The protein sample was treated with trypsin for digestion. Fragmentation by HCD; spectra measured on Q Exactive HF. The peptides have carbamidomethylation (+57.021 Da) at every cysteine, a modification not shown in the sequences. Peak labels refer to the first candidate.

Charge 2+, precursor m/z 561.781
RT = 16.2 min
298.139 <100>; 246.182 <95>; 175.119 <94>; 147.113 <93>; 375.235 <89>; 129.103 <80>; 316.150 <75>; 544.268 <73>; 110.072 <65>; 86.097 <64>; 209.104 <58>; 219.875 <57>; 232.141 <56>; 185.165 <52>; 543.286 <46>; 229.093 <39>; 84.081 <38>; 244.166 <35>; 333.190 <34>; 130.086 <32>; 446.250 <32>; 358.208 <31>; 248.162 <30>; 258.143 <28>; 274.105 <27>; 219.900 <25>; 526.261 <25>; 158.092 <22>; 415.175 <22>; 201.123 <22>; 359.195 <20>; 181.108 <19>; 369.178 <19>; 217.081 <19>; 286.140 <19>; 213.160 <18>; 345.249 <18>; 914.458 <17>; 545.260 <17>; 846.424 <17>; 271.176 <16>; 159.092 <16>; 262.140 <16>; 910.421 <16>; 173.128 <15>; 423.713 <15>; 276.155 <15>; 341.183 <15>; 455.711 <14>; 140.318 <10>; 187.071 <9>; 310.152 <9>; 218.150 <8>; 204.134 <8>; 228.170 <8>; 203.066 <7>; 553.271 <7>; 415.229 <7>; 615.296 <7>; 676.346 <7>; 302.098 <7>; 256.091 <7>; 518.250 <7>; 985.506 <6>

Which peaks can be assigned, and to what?
147.11: y1
248.16: y2
676.35: y6
914.46: y8
985.51: y9
209.10: b2
310.15: b3
518.25: b5
129.10: y1-H2O
130.09: y1-NH3
359.20: y3-H2O
181.11: a2
553.27: parent-NH3^2
84.08: imm(K-NH3)
86.10: imm(L/I)
110.07: imm(H)

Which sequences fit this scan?
HATHAIDETK
P(correct): 99%

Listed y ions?
y1, y2, y6, y8 and y9.

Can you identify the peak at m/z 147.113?
m/z 147.113 is due to y1, that is, the last residue (K), charge 1+.

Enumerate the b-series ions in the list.
b2, b3 and b5.

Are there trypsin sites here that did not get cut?
Missed cleavages: none.